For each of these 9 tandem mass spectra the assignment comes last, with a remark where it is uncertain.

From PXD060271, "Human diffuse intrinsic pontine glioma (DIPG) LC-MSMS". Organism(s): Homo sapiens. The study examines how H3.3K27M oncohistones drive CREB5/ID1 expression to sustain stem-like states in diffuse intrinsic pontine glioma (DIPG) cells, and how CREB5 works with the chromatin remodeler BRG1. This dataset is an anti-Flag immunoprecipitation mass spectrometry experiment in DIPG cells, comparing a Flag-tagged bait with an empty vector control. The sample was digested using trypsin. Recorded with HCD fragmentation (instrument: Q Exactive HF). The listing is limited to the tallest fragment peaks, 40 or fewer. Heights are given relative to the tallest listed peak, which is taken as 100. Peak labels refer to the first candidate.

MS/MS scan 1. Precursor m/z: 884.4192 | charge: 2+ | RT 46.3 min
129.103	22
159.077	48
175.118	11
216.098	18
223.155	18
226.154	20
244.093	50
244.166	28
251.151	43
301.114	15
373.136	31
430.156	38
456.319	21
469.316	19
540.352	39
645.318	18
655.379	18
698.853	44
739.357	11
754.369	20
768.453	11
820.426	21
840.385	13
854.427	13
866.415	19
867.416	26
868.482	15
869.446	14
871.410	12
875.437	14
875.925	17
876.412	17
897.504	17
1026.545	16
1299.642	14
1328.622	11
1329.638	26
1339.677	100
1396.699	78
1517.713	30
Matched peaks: none
Assignment: no confident match

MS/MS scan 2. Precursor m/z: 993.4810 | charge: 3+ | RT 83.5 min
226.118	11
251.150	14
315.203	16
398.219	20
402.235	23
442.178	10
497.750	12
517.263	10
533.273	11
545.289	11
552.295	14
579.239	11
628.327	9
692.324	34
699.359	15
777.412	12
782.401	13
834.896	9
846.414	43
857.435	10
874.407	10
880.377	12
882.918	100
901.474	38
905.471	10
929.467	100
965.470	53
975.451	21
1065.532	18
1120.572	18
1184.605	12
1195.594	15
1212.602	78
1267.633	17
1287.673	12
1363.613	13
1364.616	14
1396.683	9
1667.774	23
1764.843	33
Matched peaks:
y3 +PAK	315.203
y4 +S	402.235
y5 +D	517.263
y7 +FL	777.412
y8 +Q	905.471
y10 +SQ	1120.572
y11 +F	1267.633
y12 +E	1396.683
b8	857.435
b9^2 +H	497.750
b10 +A	1065.532
b10^2	533.273
b11 +F	1212.602
b2-18	226.118
b11-17	1195.594
a11	1184.605
Assignment: DKENTGVLHAFPP[Oxidation]C[Carbamidomethyl]EFSQQFLDSPAK
Conf.: very low
Could also be: DKENTGVLHAFP[Oxidation]PC[Carbamidomethyl]EFSQQFLDSPAK - very low

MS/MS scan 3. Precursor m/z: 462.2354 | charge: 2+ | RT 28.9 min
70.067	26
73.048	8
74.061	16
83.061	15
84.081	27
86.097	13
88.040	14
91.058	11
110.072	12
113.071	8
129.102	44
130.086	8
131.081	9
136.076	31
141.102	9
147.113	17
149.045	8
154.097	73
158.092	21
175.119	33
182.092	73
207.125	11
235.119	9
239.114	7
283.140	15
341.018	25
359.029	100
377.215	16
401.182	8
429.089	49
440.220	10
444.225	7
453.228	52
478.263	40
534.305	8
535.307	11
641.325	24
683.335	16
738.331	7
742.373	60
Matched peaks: none
Assignment: unassigned

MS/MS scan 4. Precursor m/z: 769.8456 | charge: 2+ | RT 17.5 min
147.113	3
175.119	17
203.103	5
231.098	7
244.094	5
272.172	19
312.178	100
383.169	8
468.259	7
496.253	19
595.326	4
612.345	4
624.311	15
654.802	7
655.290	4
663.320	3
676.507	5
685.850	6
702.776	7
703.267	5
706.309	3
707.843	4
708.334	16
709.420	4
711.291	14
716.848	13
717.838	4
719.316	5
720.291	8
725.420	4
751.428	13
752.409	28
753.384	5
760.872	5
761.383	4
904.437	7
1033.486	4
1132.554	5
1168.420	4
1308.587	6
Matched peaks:
y1 +K	147.113
y5	719.316
y7 +GK	904.437
y8 +E	1033.486
y11 +SST	1308.587
y11^2	654.802
b2 +TE	231.098
a2	203.103
Assignment: TESSTEGKEQEE[Carbamidomethyl]K
Conf.: very low
Could also be: TESSTEGKE[Carbamidomethyl]QEEK - very low; TESSTEGKEQE[Carbamidomethyl]EK - very low

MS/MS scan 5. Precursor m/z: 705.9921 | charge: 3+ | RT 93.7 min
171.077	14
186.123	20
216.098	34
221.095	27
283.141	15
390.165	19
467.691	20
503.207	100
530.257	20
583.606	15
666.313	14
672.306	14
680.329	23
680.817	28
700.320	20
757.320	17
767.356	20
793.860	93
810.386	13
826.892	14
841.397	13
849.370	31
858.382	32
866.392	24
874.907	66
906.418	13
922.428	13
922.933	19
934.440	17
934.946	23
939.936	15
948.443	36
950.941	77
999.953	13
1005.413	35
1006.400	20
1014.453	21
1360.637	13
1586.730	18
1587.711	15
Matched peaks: none
Assignment: not identified

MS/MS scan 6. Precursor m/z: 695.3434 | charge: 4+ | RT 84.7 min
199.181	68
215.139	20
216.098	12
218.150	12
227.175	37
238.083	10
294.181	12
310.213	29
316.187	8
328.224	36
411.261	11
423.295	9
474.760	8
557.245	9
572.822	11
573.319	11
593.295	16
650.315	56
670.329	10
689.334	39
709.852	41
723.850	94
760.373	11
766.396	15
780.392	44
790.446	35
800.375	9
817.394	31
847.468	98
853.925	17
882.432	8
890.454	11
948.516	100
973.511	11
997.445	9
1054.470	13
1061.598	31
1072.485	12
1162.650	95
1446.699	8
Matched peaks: none
Assignment: unknown

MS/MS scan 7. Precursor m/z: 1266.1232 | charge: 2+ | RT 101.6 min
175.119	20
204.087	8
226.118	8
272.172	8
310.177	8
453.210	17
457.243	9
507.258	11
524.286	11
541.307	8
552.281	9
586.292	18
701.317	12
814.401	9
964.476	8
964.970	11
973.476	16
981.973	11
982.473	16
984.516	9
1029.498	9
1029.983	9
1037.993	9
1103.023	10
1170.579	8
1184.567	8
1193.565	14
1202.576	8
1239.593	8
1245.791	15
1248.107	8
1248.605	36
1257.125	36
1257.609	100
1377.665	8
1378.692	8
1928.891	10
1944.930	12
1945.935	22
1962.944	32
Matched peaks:
y2 +YK	310.177
y3 +F	457.243
y4 +E	586.292
y5 +D	701.317
y6 +L	814.401
y16	1962.944
y16^2	981.973
y16-18	1944.930
b5-17	453.210
b6-17	552.281
p-18^2	1257.125
p-17^2	1257.609
y16^2+i	982.473
y16-18+i	1945.935
Assignment: QGLNGVPILSEEELSLLDEFYK and a potassium ion in place of a proton (+37.956 Da), position not fixed by the fragments
Conf.: low

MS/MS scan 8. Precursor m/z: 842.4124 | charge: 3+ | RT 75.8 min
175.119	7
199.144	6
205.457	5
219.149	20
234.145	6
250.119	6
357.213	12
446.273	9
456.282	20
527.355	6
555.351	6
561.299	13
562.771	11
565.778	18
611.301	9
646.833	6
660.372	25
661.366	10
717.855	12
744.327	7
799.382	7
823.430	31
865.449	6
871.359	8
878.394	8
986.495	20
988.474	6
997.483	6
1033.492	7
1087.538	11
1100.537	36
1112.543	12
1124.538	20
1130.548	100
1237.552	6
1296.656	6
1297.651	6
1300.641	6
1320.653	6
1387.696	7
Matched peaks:
y1 +R	175.119
y4 +TAV	446.273
y5 +D	561.299
y6 +V	660.372
y7 +Y	823.430
y8 +Y	986.495
y9 +N	1100.537
y11 +PV	1296.656
y17^2	997.483
y17-18^2	988.474
a2	219.149
y11+i	1297.651
Assignment: FVDGLMIH[Carbamidomethyl]SGDPVNYYVDTAVR
Conf.: very low
Could also be: [Carbamidomethyl]-FVDGLMIHSGDPVNYYVDTAVR - very low

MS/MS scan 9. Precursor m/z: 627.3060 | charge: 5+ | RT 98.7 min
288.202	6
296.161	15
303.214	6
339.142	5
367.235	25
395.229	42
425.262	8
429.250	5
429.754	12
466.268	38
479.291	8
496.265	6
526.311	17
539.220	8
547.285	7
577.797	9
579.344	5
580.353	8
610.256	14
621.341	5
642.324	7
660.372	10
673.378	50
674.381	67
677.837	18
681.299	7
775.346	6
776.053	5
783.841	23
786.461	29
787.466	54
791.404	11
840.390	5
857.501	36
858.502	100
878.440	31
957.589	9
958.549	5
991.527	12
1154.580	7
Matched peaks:
y2 +RK	303.214
y4 +ED	547.285
y5 +L	660.372
y6 +M	791.404
y7 +S	878.440
y8 +L	991.527
y8^2	496.265
y9 +Y	1154.580
y9^2	577.797
y10^2 +E	642.324
y11^2 +A	677.837
b3 +SNH	339.142
b5 +AE	539.220
b6 +A	610.256
b7 +A	681.299
Assignment: SNHAEAAQC[Carbamidomethyl]LVH[Oxidation]SAALVAEYLSMLEDRK as its M+3 isotope
Conf.: moderate